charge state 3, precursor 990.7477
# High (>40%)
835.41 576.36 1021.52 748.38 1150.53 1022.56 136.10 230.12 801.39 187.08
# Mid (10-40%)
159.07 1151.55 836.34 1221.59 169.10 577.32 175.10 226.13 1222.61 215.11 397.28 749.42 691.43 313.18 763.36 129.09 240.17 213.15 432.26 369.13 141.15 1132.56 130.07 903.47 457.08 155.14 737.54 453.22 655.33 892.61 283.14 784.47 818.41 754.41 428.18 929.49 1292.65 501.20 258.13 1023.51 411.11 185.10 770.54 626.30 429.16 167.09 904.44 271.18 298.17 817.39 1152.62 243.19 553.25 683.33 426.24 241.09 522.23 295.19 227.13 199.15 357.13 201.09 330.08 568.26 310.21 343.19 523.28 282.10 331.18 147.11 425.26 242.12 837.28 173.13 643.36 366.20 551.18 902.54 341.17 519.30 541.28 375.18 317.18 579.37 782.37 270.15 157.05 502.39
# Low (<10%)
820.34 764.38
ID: DVAGPQSES(ph)DLEESGPAAEWSGDGSGSLR
Estimated probability: 80%
Alternatives: DVAGPQSESDLEES(ph)GPAAEWSGDGSGSLR - 15%
From protein: Kinesin light chain 2 (Klc2, O88448)
Position in protein: 507-535
Species: Mus musculus
Neutral mass: 2969.221 Da
Fragment assignments (top candidate): 835.41 (y9), 576.36 (y6), 1021.52 (y10), 748.38 (y8), 1150.53 (y11), 1022.56 (y10 isotope), 187.08 (a2), 159.07 (immonium W), 1151.55 (y11 isotope), 836.34 (y9 isotope), 1221.59 (y12), 577.32 (y6 isotope), 175.10 (y1), 1222.61 (y12 isotope), 215.11 (b2), 749.42 (y8 isotope), 691.43 (y7), 432.26 (y4), 1132.56 (y11-H2O), 655.33 (b7), 818.41 (y9-NH3), 1292.65 (y13), 258.13 (a3), 271.18 (y2-NH3), 817.39 (y9-H2O), 568.26 (b6), 343.19 (b4), 519.30 (y5), 375.18 (y3)

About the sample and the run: Organism(s): Mus musculus. Data acquired on Orbitrap Fusion Lumos. Fragment masses are of low resolution, good to about 0.5 m/z.